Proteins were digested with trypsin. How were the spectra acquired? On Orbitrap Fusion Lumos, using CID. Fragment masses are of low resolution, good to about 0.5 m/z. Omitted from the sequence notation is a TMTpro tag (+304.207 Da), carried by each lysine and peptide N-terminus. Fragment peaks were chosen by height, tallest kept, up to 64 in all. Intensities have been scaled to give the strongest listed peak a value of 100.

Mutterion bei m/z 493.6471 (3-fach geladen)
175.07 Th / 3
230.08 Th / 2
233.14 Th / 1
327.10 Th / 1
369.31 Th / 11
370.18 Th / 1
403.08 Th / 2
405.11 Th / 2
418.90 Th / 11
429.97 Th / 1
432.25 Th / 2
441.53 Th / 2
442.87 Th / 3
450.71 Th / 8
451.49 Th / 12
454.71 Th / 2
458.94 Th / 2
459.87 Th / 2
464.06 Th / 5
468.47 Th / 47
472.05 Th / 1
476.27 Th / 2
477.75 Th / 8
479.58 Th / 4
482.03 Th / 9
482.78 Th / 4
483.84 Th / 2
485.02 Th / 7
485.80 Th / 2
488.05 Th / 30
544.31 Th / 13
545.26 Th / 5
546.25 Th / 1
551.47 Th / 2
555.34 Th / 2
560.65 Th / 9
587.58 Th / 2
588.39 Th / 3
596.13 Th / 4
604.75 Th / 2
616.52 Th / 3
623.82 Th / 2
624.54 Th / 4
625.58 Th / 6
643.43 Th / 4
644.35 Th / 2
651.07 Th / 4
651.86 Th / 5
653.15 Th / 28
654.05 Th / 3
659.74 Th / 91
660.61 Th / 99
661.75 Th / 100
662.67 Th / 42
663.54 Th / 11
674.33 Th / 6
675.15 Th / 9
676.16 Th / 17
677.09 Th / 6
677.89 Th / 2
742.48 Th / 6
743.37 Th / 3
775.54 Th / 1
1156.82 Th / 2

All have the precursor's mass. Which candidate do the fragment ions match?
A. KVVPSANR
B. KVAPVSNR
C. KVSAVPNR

It is A, KVVPSANR.

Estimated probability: 0.95
Fragment matches: y1 = 175.07; y5 = 544.31; y6 = 643.43; y7 = 742.48; b1^2+ = 369.31; b2^2+ = 418.90; b3^2+ = 468.47; b5^2+ = 560.65; b6^2+ = 596.13; b7^2+ = 653.15; precursor-H2O^3+ = 488.05; y5 13C = 545.26; y7 13C = 743.37